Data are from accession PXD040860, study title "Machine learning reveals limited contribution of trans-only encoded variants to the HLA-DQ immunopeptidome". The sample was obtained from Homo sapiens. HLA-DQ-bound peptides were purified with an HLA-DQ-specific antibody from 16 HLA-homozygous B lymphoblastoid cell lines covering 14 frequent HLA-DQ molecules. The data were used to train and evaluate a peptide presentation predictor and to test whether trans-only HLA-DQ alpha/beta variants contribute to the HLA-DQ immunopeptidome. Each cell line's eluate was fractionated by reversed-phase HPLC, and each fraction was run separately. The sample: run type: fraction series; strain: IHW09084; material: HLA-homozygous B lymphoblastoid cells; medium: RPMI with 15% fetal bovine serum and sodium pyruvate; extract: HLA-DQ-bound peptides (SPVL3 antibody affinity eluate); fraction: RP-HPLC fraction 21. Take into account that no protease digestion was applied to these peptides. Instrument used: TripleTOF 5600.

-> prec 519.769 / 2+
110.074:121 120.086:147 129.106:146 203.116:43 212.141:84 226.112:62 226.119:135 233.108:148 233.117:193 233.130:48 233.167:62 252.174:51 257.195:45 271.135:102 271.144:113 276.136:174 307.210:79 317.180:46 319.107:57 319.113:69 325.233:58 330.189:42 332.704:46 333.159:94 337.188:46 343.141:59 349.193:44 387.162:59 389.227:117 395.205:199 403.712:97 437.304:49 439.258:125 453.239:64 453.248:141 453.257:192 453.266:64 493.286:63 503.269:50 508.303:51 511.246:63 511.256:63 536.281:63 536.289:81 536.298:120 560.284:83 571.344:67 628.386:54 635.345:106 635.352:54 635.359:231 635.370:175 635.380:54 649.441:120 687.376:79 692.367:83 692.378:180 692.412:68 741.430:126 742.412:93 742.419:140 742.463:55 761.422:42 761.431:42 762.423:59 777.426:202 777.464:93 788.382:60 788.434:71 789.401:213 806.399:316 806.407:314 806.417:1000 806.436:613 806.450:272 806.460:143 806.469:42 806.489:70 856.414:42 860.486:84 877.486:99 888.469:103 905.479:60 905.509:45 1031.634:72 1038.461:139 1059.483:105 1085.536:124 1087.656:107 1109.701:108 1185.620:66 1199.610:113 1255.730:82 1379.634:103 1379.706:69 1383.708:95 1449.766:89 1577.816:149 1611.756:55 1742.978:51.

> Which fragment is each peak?
806.417 b7, 635.359 b5, 789.401 b7-NH3, 395.205 b7-NH3(2+), 233.117 y2, 692.378 b6, 276.136 b2, 453.248 b8(2+), 742.419 b7-CH4SO, 389.227 b3, 888.469 b8-NH3, 403.712 b7(2+), 212.141 b2-CH4SO, 536.289 b4, 511.256 precursor-NH3(2+), 905.479 b8

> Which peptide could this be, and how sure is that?
M[+15.9949]KIFVGNVD (firm, 99%)